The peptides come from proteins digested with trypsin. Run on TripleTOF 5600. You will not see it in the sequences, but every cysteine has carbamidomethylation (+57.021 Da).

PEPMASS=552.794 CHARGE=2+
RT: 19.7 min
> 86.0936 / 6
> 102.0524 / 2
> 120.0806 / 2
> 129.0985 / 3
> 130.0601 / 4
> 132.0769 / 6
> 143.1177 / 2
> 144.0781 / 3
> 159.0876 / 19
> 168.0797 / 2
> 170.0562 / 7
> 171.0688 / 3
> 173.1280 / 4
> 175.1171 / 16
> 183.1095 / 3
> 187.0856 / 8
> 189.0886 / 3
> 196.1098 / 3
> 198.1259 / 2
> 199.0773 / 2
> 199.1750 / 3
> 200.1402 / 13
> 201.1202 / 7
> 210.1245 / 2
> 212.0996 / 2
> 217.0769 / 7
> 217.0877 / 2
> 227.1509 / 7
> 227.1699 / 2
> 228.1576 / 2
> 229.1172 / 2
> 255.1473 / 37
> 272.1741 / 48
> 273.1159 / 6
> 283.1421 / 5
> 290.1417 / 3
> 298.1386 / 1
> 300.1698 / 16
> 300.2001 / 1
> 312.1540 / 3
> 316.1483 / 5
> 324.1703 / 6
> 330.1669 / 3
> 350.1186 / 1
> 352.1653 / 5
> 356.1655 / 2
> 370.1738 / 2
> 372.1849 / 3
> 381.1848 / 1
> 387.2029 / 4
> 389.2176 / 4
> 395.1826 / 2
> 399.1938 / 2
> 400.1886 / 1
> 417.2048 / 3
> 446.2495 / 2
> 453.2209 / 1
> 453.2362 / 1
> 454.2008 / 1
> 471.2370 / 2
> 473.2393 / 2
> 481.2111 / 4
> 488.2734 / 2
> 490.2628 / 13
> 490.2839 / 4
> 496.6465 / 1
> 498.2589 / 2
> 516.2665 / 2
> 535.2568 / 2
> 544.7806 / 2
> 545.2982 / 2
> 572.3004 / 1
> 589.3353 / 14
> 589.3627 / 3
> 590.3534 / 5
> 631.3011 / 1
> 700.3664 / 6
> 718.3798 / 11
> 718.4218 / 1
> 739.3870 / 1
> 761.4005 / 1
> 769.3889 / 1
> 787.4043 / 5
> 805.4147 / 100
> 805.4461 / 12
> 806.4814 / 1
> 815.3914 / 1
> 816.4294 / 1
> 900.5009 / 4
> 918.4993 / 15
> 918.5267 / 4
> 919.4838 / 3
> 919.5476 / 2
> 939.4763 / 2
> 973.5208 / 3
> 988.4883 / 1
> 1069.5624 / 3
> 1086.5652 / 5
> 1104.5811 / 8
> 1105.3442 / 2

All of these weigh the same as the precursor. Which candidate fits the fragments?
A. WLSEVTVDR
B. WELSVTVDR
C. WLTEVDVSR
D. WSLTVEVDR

A

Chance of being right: 99%
Marked peaks:
mz,ion
175.1171,y1
290.1417,y2
389.2176,y3
490.2628,y4
589.3353,y5
718.3798,y6
805.4147,y7
918.4993,y8
300.1698,b2
387.2029,b3
273.1159,y2-NH3
372.1849,y3-NH3
473.2393,y4-NH3
572.3004,y5-NH3
700.3664,y6-H2O
787.4043,y7-H2O
272.1741,a2
1104.5811,p
229.1172,int EV
330.1669,int LSE
86.0936,imm(L/I)